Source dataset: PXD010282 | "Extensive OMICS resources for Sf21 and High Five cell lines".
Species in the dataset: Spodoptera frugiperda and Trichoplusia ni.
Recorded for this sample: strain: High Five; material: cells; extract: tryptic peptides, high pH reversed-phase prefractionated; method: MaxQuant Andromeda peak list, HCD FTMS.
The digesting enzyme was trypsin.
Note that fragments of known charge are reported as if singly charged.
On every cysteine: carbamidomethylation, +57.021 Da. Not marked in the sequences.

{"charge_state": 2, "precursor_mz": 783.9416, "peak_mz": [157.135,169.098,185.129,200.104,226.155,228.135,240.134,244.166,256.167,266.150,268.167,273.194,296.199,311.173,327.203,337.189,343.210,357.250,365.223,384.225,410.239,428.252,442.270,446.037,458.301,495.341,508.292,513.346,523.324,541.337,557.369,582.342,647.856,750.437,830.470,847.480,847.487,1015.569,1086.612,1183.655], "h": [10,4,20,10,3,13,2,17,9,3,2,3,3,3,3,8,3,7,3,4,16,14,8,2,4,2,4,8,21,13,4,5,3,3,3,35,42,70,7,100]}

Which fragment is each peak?
y3 +PAR = 343.210, y6 +PAA = 582.342, y8 +PA = 750.437, y9 +P = 847.480, y11 +PA = 1015.569, y11^2 = 508.292, y12 +A = 1086.612, y13 +P = 1183.655, b2 +AL = 185.129, b3 +A = 256.167, b4 +Q = 384.225, y9-NH3 = 830.470, y14-NH3^2 = 647.856, a2 = 157.135, internal PA = 169.098, internal AQ = 200.104, internal APA = 240.134, internal PAP = 266.150, internal APAA = 311.173, internal PAPA = 337.189, internal LAQP = 410.239

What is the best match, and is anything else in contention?
ALAQPAPAPPAPAAPAR
Certainty: confident

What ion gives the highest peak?
The ion y13 gives the peak at m/z 1183.655; it corresponds to the last 13 residues (PAPAPPAPAAPAR), charge 1+.